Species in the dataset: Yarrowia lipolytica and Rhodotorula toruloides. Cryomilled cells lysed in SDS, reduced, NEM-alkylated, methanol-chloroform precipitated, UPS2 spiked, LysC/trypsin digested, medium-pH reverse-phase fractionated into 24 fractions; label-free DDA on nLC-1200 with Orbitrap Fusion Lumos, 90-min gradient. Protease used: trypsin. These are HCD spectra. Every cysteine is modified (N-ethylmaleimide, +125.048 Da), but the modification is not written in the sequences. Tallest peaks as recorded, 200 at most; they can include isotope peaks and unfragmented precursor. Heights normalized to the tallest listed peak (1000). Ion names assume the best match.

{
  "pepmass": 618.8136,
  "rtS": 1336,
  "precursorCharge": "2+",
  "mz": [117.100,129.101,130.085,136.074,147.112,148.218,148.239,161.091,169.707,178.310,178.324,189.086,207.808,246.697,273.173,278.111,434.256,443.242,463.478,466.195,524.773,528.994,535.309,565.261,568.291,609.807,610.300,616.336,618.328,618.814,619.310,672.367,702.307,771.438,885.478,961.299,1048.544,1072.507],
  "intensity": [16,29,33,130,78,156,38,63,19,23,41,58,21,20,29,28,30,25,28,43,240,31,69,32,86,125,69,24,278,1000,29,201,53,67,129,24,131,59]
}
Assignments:
m/z 147.11: y1 +K
m/z 434.26: y4 +SSI
m/z 535.31: y5 +T
m/z 672.37: y6 +H
m/z 771.44: y7 +V
m/z 885.48: y8 +N
m/z 443.24: y8^2+
m/z 1048.54: y9 +Y
m/z 524.77: y9^2+
m/z 568.29: y10^2+ +S
m/z 189.09: b2 +TS
m/z 466.20: b4 +YN
m/z 565.26: b5 +V
m/z 129.10: y1-H2O
m/z 130.09: y1-NH3
m/z 1072.51: b10-H2O
m/z 161.09: a2
m/z 609.81: precursor-H2O^2+
m/z 610.30: precursor-NH3^2+
m/z 618.81: precursor^2+
m/z 278.11: int(YN)
m/z 136.07: immonium Y
m/z 619.31: precursor^2+ 13C
Interpretation: TSYNVHTSSIK - 0.99
Mods: none; Molecular formula: C53H85N15O19; Theoretical neutral mass: 1235.6146 Da; Share of listed intensity explained: 77%; Bond coverage: 8 of 10; Neutral mass: 1235.613 Da; Residues the ladder does not order: S8-I10